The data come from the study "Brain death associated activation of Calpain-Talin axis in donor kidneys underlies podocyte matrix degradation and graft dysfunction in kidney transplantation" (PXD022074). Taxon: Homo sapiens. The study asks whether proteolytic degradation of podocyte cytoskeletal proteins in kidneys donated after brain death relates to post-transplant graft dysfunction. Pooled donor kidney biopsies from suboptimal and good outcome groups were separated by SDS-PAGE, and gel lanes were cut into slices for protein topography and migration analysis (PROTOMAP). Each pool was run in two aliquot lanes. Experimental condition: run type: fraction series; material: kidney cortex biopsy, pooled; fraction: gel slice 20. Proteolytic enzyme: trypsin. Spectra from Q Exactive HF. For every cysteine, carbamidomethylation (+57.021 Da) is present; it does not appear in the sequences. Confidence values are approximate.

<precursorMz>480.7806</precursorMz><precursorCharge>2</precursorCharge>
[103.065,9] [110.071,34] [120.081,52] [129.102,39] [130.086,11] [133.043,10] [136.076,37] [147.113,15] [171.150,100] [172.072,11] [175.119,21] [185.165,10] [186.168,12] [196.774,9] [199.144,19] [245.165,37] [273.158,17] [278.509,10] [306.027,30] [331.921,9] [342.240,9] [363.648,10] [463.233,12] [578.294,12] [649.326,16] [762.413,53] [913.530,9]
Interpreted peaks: y1 +K = 147.113, y5 = 578.294, y6 +A = 649.326, y7 +L = 762.413, b2 +VV = 199.144, y1-H2O = 129.102, y1-NH3 = 130.086, a2 = 171.150, imm(C(cam)) = 133.043
Hits: {"VVLACSALK": 0.99}
Molecular formula: C42H77N11O12S; Theoretical neutral mass: 959.5474 Da; Precursor mass error: -0.8 ppm; Cleavages seen: 4 of 8; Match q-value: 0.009; Source protein: Probable gluconokinase (IDNK, Q5T6J7); Protein positions: 79-87; Observed mass: 959.547 Da